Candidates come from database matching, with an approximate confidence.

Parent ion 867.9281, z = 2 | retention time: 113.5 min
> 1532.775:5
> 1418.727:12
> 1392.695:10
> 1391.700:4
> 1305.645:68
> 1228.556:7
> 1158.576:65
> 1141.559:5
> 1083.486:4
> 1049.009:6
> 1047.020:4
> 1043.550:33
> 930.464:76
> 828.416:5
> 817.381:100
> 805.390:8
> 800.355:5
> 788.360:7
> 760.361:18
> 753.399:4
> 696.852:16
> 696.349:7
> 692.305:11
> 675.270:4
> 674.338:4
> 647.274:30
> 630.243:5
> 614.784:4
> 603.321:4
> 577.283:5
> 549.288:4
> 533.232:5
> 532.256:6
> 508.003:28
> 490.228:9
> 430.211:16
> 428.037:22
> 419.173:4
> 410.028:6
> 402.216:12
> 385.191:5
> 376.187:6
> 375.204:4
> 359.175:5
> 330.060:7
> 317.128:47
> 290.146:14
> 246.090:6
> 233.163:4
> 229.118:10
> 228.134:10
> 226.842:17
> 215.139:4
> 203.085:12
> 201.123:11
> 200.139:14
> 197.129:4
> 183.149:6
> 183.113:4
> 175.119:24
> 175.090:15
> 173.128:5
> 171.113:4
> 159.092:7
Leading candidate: AMNLFDIIGINQDDR
Estimated confidence: near certain, 99%
Molecular formula: C74H119N21O25S
Mass error: +0.6 ppm
Share of listed intensity explained: 76%
Bonds covered: 12 of 14
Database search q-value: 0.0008
Observed mass: 1733.842 Da
Annotated peaks: 817.381 is y(7) | 930.464 is y(8) | 1305.645 is y(11) | 1158.576 is y(10) | 317.128 is b(3) | 1043.550 is y(9) | 647.274 is y(5) | 175.119 is y(1) | 760.361 is y(6) | 430.211 is b(4) | 175.090 is a(2) | 290.146 is y(2) | 200.139 is internal NL-CO | 1418.727 is y(12) | 402.216 is a(4) | 203.085 is b(2) | 201.123 is internal DI-CO | 692.305 is b(6) | 228.134 is internal NL | 229.118 is internal DI | 490.228 is internal NLFD | 805.390 is b(7) | 788.360 is b(7)-NH3 | 376.187 is internal LFD | 246.090 is internal MN | 533.232 is y(4) | 359.175 is internal MNL | 800.355 is y(7)-NH3 | 1532.775 is y(13) | 577.283 is b(5) | 630.243 is y(5)-NH3 | 1141.559 is y(10)-NH3 | 171.113 is internal IG | 375.204 is internal NLF | 549.288 is a(5)

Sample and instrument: Sample species: Escherichia coli. The study asks how the T7 phage kinase (T7K, gene 0.7) counteracts bacterial defences, using phosphoproteomics of E. coli infected with wild-type T7 and kinase mutants, other phages, or carrying defence systems. The design includes uninfected controls, kinase knockout and catalytic-dead T7 mutants, time courses, and three biological replicates per infection state. Recorded for this sample: material: cells. The sample was digested using trypsin. Method used for fragmentation: HCD.